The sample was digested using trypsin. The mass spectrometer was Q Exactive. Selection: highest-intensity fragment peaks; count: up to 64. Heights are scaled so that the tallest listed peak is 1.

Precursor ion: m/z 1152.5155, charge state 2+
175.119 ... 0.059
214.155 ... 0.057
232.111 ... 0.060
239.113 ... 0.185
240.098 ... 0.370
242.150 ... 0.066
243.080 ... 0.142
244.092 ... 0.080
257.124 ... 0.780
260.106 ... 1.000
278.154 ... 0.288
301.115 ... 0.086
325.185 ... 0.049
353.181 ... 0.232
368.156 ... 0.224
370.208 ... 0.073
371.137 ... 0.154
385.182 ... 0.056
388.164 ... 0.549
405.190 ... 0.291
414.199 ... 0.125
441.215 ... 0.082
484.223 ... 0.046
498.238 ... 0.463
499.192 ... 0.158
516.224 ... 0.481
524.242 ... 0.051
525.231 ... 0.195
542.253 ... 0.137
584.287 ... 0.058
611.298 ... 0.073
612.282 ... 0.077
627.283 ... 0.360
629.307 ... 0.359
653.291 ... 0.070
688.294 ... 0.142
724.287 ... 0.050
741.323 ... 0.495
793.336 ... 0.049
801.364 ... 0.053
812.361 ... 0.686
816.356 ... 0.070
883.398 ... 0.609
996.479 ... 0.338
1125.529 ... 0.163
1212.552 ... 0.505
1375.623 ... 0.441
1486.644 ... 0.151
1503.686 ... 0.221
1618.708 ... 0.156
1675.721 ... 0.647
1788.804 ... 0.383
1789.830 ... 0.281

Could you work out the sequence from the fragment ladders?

Precursor m/z 1152.5155, charge 2+, neutral mass 2303.016 Da.

In the y series, reading runs from the C-terminus and begins at water plus a proton (19.018):
y2 278.154: +259.136 = perhaps K + M (order unknown)
y3 441.215: +163.061 = Y
y4 498.238: +57.023 = G
y5 627.283: +129.045 = E
y6 741.323: +114.040 = N
y7 812.361: +71.038 = A
y8 883.398: +71.037 = A
y9 996.479: +113.081 = L/I
y10 1125.529: +129.050 = E
y11 1212.552: +87.023 = S
y12 1375.623: +163.071 = Y
y13 1503.686: +128.063 = Q
y14 1618.708: +115.022 = D
y15 1675.721: +57.013 = G
y16 1788.804: +113.083 = L/I
Step from the final y ion to the whole peptide (MH+): 515.22 = residues not identified by this step

b ladder (N-terminus first), start = proton (1.007):
b2 260.106: +259.099 = perhaps C(+57.02) + V, or M + Q (order unknown)
b3 388.164: +128.058 = Q
b4 516.224: +128.060 = Q
b5 629.307: +113.083 = L/I
b7 801.364: +172.057 = perhaps D + G (order unknown)

These steps get as far as <gap 259.099>QQLGDQYSELAANEGY<gap 259.136>, leaving the gaps open. L = Leu or Ile.

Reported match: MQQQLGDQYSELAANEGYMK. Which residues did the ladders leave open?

259.099: MQ, 259.099 by calculation
259.136: MK, 259.135 by calculation
Total: 2303.020 Da calculated, 2303.016 Da from the precursor.

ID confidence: confident, 99%
Peak annotations: 278.154 -> y2, 441.215 -> y3, 498.238 -> y4, 627.283 -> y5, 741.323 -> y6, 812.361 -> y7, 883.398 -> y8, 996.479 -> y9, 1125.529 -> y10, 1212.552 -> y11, 1375.623 -> y12, 1503.686 -> y13, 1618.708 -> y14, 1675.721 -> y15, 1788.804 -> y16, 260.106 -> b2, 388.164 -> b3, 516.224 -> b4, 629.307 -> b5, 801.364 -> b7, 1486.644 -> y13-17, 243.080 -> b2-17, 371.137 -> b3-17, 499.192 -> b4-17, 611.298 -> b5-18, 612.282 -> b5-17, 232.111 -> a2, 214.155 -> int QL-28, 242.150 -> int QL, 244.092 -> int DQ, 257.124 -> int QQ, 301.115 -> int GDQ, 370.208 -> int QQL, 385.182 -> int QQQ, 414.199 -> int QLGD